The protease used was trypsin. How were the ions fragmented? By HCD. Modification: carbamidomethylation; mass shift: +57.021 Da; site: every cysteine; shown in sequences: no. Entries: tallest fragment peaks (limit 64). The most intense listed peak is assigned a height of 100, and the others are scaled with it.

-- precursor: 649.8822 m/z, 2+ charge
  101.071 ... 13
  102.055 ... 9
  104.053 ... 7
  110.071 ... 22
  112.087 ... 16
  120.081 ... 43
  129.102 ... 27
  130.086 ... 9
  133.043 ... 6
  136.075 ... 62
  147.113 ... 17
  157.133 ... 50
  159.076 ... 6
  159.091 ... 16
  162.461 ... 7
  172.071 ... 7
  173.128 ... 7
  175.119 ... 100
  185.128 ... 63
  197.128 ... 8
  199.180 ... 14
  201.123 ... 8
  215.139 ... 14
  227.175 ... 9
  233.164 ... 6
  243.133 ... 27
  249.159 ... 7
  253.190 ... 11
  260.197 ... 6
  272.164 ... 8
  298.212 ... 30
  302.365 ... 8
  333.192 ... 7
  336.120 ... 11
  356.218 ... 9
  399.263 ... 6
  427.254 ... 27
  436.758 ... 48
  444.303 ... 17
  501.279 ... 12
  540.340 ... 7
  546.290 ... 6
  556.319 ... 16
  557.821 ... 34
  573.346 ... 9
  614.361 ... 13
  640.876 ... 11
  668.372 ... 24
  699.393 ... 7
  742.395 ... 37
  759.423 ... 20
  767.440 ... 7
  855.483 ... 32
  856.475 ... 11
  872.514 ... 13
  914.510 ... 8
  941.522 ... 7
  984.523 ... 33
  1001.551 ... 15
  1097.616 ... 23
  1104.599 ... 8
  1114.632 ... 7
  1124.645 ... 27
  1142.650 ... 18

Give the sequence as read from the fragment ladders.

The precursor's neutral mass is 1297.750 Da, given m/z 649.8822 and charge 2+.

The y ions, taken from the C-terminus, build up from water plus a proton (19.018):
y1 175.119: +156.101 = R
y3 444.303: +269.184 = a gap that may be L/I + R (this step gives no order)
y4 573.346: +129.043 = E
y5 759.423: +186.077 = W
y6 872.514: +113.091 = L/I
y7 1001.551: +129.037 = E
y8 1114.632: +113.081 = L/I
Intact peptide (MH+) less the final y ion: 184.13 = a gap that may be A + L/I (this step gives no order)

b ions in order from the N-terminus, measured from a proton (1.007):
b2 185.128: +184.121 = a gap that may be A + L/I (this step gives no order)
b3 298.212: +113.084 = L/I
b4 427.254: +129.042 = E
b5 540.340: +113.086 = L/I
b? 1124.645: +584.305 = a gap, not read here
Mass difference, last b ion to MH+ minus H2O: 156.10 = R

That gives [gap 184.121]LELWE[gap 269.184]R; these steps do not settle the rest. Read L as L or I.

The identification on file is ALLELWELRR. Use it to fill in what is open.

AL weighs 184.121, for the gap of 184.121.
LR weighs 269.185, for the gap of 269.184.
Its calculated mass is 1297.751 Da, and the precursor gives 1297.750.

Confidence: 99%
What each peak is: 102.055 [imm E], 112.087 [imm R-NH3], 157.133 [a2], 159.091 [imm W], 175.119 [y1], 185.128 [b2], 199.180 [int. LL-CO], 215.139 [int. LE-CO], 227.175 [int. LL], 243.133 [int. LE], 298.212 [b3], 356.218 [int. LLE], 399.263 [a4], 427.254 [b4], 436.758 [y6²⁺], 444.303 [y3], 501.279 [y7²⁺], 540.340 [b5], 556.319 [y4-NH3], 557.821 [y8²⁺], 573.346 [y4], 614.361 [y9²⁺], 640.876 [prec-H2O²⁺], 742.395 [y5-NH3], 759.423 [y5], 872.514 [y6], 984.523 [y7-NH3], 1001.551 [y7], 1097.616 [y8-NH3], 1114.632 [y8], 1124.645 [b9]